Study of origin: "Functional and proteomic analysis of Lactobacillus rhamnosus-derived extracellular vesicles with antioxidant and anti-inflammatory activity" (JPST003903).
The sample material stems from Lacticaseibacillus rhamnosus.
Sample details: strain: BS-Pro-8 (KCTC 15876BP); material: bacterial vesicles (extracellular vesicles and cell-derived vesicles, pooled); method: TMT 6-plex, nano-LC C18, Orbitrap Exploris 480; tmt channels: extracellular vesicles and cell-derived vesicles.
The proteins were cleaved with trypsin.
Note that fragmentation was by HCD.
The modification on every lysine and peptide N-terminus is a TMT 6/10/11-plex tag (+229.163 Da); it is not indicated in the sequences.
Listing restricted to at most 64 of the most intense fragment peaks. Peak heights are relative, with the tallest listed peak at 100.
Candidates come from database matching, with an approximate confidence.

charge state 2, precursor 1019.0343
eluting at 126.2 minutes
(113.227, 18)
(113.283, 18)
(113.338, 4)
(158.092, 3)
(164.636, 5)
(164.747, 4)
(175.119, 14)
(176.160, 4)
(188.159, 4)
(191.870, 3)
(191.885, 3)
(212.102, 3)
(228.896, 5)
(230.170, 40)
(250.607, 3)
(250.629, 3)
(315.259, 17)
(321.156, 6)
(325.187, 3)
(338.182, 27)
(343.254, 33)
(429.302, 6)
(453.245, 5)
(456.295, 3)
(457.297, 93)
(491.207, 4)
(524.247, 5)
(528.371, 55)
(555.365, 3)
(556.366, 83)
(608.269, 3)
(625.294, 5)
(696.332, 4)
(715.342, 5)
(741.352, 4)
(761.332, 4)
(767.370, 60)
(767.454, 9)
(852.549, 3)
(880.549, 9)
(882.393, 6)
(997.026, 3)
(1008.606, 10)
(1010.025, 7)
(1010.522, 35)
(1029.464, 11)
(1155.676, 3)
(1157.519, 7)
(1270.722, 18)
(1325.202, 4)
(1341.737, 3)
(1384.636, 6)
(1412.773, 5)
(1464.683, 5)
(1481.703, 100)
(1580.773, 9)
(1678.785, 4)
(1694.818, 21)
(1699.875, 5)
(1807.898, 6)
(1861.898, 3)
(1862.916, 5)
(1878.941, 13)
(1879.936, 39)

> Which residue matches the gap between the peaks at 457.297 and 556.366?
The gap comes to 99.069. The residue that fits is valine (V), residue mass 99.068.

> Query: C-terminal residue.
Arginine [R].

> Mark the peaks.
158.092: y1-NH3, 175.119: y1, 212.102: int PN, 230.170: cleaved tag, 315.259: a1, 321.156: y2-NH3, 325.187: int PNL, 338.182: y2, 343.254: b1, 429.302: a2, 453.245: int PNLQ, 457.297: b2, 524.247: y4, 528.371: a3, 556.366: b3, 608.269: y5-NH3, 625.294: y5, 696.332: y6, 715.342: int PNLQFD, 741.352: y13^2+, 767.370: y7, 767.454: b5, 852.549: a6, 880.549: b6, 882.393: y8, 1008.606: b7, 1010.025: p-H2O^2+, 1010.522: p-NH3^2+, 1029.464: y9, 1155.676: b8, 1157.519: y10, 1341.737: b10, 1412.773: b11, 1464.683: y13-NH3, 1481.703: y13, 1580.773: y14, 1694.818: y15, 1699.875: b14

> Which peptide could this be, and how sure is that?
LNVPNLQFDAATGEYR (99%)